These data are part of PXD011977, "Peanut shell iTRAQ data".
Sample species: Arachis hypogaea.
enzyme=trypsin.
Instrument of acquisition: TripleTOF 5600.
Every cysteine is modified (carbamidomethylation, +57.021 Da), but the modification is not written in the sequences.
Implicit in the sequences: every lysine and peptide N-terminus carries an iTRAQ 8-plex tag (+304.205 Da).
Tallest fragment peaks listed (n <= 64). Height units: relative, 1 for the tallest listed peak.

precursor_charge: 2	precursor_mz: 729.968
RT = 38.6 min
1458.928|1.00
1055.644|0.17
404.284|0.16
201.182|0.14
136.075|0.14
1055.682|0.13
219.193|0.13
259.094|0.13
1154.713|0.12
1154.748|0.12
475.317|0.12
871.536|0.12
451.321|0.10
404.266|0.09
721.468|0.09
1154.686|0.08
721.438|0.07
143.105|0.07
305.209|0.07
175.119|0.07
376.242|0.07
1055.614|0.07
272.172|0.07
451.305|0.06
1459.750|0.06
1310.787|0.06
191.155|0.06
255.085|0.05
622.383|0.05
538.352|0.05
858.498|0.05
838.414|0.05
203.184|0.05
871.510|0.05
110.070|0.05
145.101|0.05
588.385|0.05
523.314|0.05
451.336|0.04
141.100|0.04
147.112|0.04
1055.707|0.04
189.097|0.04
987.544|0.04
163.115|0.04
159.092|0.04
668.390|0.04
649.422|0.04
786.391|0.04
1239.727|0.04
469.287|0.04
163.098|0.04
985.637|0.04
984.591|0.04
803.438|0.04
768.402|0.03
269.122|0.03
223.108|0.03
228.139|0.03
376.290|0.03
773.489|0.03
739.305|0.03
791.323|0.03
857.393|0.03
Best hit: VAIGQVLLSVR
Assignment confidence: low
Other contenders: VALTYRK, low
Labelled peaks (best match): 1458.928 precursor, 1055.644 y10, 404.284 b1, 475.317 b2, 871.536 y8, 721.468 precursor-NH3++, 175.119 y1, 985.637 b7, 376.290 a1, 773.489 b5